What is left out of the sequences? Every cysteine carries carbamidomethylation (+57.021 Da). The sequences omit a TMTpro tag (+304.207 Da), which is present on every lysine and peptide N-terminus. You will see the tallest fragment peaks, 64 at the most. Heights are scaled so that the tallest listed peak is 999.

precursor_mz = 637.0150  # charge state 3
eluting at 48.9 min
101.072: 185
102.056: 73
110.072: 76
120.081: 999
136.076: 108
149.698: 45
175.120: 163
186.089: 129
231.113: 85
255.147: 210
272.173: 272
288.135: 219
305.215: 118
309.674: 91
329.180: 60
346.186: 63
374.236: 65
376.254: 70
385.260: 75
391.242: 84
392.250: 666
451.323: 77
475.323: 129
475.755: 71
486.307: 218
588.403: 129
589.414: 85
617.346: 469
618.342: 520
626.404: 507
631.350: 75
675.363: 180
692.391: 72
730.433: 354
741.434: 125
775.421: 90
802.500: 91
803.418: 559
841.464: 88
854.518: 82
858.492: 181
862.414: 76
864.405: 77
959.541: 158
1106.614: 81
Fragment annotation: 175.120 y1 | 272.173 y2 | 385.260 y3 | 486.307 y4 | 617.346 y5 | 730.433 y6 | 858.492 y7 | 959.541 y8 | 1106.614 y9 | 392.250 b1 | 618.342 b3 | 675.363 b4 | 803.418 b5 | 255.147 y2-17 | 841.464 y7-17 | 186.089 int. GQ | 101.072 Imm-Q | 102.056 Imm-E | 120.081 Imm-F | 305.215 whole tag
First choice: SPEGQFTQLMTLPR (confidence 99%)
Modifications: only the fixed ones; Elemental formula: C78[13C]7H138N20[15N]2O25S; Theoretical neutral mass: 1908.0100 Da; Mass error: +6.9 ppm; Cleavages seen: 12 of 13; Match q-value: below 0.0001; Protein match: Phosphatidate cytidylyltransferase, mitochondrial (Tamm41, Q3TUH1); Taxon: Mus musculus; Precursor neutral mass: 1908.023 Da; Order not fixed by the main ion series: P2-E3

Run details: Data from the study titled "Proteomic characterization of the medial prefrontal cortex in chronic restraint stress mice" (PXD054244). The sample derives from Mus musculus. The enzyme used for digestion was trypsin. Spectra from Orbitrap Fusion Lumos.